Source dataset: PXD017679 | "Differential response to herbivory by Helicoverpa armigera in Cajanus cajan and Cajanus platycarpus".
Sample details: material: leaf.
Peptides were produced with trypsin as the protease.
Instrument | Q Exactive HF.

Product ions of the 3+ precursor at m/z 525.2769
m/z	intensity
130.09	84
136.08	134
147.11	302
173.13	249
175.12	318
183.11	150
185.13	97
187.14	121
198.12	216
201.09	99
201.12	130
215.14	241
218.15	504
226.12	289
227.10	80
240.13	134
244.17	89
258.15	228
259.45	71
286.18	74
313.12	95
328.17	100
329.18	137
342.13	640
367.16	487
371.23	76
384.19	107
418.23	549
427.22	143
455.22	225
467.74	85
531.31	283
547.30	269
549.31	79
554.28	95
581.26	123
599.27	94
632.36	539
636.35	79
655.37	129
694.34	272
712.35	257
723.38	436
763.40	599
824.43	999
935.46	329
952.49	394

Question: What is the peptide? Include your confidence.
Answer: EKPEDLVMTLAEAK
ID confidence: confident

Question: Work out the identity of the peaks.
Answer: 130.09 (y1-NH3) | 147.11 (y1) | 201.12 (y2-NH3) | 218.15 (y2) | 240.13 (b2-H2O) | 258.15 (b2) | 286.18 (internal TLA) | 329.18 (y3-H2O) | 342.13 (internal PED) | 418.23 (y4) | 455.22 (internal PEDL) | 531.31 (y5) | 554.28 (internal PEDLV) | 581.26 (b5-H2O) | 599.27 (b5) | 632.36 (y6) | 694.34 (b6-H2O) | 712.35 (b6) | 763.40 (y7)

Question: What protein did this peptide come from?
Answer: Maf-like protein DDB-G0281937 (KK1_024840, A0A151SEE9), residues 20 to 33.

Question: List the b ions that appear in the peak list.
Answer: b2, b5 and b6.

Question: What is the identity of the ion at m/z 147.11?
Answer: The identity of the m/z 147.11 peak is y1: the last residue (K), charge 1+.